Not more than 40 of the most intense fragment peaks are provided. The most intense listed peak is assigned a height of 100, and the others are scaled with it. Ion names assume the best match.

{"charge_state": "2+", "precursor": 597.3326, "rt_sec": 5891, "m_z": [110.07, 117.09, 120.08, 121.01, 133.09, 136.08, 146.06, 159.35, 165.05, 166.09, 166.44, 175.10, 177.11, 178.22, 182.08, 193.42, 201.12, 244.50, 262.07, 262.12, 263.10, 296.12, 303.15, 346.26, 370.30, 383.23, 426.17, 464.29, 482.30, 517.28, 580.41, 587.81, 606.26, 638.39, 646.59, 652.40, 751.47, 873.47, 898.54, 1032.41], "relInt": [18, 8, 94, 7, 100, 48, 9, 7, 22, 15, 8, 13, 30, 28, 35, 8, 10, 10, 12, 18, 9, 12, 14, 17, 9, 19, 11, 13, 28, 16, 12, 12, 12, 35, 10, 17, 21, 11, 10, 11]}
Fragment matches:
120.08 → imm. F
136.08 → imm. Y
638.39 → b7
182.08 → y1
482.30 → b5
751.47 → b8
383.23 → b4
262.12 → int FN
464.29 → b5-18
296.12 → y2
426.17 → y3-17
898.54 → b9
ID: VPVSVVGIFNY
Match probability: 0.99
Runners-up: n/a
Mods: none | Formula: C58H88N12O15 | Share of listed intensity explained: 43% | Bonds covered: 6 of 10 | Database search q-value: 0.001

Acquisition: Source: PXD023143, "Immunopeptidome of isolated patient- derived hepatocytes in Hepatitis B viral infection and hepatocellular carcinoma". Source organism: Homo sapiens. Experimental condition: extract: HLA-I bound peptides (immunoprecipitation). The workflow contained no protease digestion step. Fragment spectra were generated by HCD and measured on Orbitrap Fusion Lumos.